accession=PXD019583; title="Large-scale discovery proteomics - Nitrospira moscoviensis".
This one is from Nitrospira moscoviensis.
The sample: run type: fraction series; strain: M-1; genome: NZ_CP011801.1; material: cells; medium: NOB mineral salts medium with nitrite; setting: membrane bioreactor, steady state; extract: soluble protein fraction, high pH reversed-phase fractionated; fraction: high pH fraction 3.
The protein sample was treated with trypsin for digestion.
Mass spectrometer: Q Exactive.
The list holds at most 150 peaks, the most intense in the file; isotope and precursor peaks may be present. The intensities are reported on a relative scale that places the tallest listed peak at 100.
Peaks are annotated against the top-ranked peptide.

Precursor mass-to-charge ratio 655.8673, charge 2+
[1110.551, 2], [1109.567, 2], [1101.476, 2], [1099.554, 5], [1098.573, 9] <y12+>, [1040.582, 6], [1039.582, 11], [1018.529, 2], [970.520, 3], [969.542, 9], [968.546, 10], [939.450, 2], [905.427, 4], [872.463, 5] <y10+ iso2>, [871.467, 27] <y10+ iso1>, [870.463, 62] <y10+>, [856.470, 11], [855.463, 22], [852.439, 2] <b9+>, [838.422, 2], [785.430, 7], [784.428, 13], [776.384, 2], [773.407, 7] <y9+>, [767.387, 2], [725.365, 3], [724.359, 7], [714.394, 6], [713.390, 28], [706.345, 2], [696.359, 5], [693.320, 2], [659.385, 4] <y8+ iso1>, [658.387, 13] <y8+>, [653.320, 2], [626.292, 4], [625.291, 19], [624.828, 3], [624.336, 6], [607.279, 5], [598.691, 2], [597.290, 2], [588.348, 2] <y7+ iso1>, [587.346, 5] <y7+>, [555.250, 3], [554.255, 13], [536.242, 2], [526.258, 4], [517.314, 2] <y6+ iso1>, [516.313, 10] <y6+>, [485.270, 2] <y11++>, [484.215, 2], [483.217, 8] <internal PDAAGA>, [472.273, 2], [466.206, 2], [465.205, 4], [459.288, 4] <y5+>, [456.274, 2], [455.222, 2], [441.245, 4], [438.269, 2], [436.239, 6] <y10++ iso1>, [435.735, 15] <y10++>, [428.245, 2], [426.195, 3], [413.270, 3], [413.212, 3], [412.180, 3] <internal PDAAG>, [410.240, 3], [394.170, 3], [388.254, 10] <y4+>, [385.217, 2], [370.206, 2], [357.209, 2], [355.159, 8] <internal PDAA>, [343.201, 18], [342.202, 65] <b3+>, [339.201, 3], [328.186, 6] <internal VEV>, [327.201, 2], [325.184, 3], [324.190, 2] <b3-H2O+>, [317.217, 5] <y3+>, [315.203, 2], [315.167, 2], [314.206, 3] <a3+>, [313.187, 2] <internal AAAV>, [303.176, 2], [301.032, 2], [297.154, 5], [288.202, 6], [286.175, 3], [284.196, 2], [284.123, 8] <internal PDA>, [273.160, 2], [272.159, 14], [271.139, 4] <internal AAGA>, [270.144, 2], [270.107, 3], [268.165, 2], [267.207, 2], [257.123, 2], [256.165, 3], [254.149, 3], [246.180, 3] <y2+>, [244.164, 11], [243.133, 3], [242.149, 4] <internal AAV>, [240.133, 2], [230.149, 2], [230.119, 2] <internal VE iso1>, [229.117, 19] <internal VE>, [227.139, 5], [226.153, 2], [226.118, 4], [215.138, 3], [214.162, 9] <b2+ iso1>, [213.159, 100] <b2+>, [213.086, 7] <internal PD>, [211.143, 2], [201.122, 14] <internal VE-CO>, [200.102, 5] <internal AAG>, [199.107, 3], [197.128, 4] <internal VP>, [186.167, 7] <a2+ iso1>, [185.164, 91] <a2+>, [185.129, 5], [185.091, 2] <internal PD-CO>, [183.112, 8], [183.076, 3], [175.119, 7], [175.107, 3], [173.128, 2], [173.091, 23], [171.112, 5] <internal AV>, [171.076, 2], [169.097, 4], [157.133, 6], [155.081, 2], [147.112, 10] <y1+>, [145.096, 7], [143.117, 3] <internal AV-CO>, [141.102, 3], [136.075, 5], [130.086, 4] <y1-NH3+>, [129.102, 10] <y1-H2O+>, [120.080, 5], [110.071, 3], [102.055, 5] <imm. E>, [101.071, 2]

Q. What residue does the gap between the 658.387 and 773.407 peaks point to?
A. Spacing 115.020 -> aspartate (D), residue mass 115.027.

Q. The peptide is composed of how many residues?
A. Length: 14 residues.

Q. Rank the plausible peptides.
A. IVEVPDAAGAAAVK
Match probability: 99%
Close rivals: none

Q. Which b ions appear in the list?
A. b2, b3 and b9.

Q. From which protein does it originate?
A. UDP-N-acetylmuramoyl-tripeptide--D-alanyl-D-alanine ligase (murF, A0A0K2G873), residues 431 to 444.

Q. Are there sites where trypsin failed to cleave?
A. Missed cleavages: none.